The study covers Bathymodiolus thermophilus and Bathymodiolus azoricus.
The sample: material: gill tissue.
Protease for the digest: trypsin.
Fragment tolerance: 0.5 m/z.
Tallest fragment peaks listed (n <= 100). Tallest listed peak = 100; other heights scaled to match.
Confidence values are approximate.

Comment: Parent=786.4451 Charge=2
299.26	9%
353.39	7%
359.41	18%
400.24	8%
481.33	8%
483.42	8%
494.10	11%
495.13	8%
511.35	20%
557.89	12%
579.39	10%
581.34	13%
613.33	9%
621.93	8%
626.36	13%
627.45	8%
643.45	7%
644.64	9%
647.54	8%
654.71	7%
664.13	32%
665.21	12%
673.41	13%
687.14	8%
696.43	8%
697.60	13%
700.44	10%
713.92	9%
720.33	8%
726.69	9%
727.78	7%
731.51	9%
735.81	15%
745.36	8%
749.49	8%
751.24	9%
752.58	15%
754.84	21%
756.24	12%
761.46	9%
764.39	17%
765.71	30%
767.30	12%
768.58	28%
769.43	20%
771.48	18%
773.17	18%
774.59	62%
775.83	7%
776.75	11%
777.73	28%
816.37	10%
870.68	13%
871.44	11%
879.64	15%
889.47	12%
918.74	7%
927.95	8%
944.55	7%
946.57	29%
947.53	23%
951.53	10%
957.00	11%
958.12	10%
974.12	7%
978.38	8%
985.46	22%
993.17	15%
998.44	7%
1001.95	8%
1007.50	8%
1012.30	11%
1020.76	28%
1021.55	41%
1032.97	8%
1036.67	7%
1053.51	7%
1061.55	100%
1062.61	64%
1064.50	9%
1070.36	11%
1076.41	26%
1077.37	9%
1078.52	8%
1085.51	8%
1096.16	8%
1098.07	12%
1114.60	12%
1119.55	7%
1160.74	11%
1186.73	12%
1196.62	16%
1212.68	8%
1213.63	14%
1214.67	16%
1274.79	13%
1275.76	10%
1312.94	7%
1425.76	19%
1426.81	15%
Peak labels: y3 +LVK at 359.41, y6 +NAV at 643.45, y8 +VM[Oxidation] at 889.47, y9 +G at 946.57, y10 +D at 1061.55, y11 +V at 1160.74, y12 +N at 1274.79, y13^2 +A at 673.41, b5 at 511.35, b6 +D at 626.36, b11 at 1114.60, b12 +V at 1213.63, b14 +LV at 1425.76, b8-H2O at 764.39, b12-NH3 at 1196.62, a5 at 483.42, parent-H2O^2 at 777.73, y10 M+1 at 1062.61, y12 M+1 at 1275.76, b14 M+1 at 1426.81
First choice: LLANVDGVM[Oxidation]NAVLVK
Confidence in the match: near certain, 99%
Mods: oxidation on M9
Elemental formula: C69H122N18O21S
Mass error: +0.2 ppm
Explained intensity: 30%
Backbone bonds with an ion: 10 of 14
Stretches of unproven order: V8-M9, N10-A11, L13-V14